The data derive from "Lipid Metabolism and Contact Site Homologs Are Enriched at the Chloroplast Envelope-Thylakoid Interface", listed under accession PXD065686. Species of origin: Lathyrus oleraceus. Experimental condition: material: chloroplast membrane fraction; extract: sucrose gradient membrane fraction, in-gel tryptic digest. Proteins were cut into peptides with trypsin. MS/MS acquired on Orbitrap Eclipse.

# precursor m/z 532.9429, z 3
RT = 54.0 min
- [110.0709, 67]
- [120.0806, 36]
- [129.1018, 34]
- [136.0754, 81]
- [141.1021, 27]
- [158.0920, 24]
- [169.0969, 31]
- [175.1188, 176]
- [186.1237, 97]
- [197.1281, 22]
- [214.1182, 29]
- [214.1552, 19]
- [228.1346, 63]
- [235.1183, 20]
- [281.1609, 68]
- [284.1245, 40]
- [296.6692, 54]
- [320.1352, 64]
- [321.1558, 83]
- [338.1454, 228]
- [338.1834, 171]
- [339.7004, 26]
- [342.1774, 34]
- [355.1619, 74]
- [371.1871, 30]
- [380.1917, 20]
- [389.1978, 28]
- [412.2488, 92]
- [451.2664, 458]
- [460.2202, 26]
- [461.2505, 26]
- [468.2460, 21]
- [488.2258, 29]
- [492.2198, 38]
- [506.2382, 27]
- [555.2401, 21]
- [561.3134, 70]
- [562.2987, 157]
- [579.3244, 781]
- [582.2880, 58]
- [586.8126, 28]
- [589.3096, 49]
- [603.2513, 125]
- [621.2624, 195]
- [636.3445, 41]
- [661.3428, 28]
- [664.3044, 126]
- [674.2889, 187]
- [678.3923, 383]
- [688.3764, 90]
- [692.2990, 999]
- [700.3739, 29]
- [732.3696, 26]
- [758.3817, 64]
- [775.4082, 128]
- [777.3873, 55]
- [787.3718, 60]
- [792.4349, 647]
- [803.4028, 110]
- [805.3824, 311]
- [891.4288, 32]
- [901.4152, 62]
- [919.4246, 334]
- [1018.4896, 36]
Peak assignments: 110.0709 [immonium H], 136.0754 [immonium Y], 141.1021 [int. PA-CO], 158.0920 [y1-NH3], 169.0969 [int. PA], 175.1188 [y1], 186.1237 [int. NV-CO], 214.1182 [int. NV], 228.1346 [int. IN], 235.1183 [int. HP], 284.1245 [int. PAD], 320.1352 [b3-H2O], 321.1558 [y2-NH3], 338.1454 [b3], 338.1834 [y2], 339.7004 [y5^2+], 342.1774 [int. NVQ], 355.1619 [int. PADA], 451.2664 [y3], 460.2202 [b9^2+], 468.2460 [int. PADAI], 488.2258 [b5-H2O], 506.2382 [b5], 561.3134 [y4-H2O], 562.2987 [y4-NH3], 579.3244 [y4], 582.2880 [int. PADAIN], 603.2513 [b6-H2O], 621.2624 [b6], 664.3044 [a7], 674.2889 [b7-H2O], 678.3923 [y5], 692.2990 [b7], 775.4082 [y6-NH3], 777.3873 [a8], 787.3718 [b8-H2O], 792.4349 [y6], 805.3824 [b8], 891.4288 [a9], 901.4152 [b9-H2O], 919.4246 [b9], 1018.4896 [b10]
Candidates:
- EAHPADAINVQIYR | firm, 99%
Molecular formula: C70H109N21O22
Theoretical neutral mass: 1595.8056 Da
Mass error: +0.8 ppm
Intensity explained: 87%
Backbone bonds with an ion: 10 of 13
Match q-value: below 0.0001
From protein: Rhodanese domain-containing protein (KIW84_052314, A0A9D4WPK6)
Location: 116-129
Protein's organism: Pisum sativum
Measured neutral mass: 1595.807 Da
Residues the ladder does not order: E1-H3, P4-A5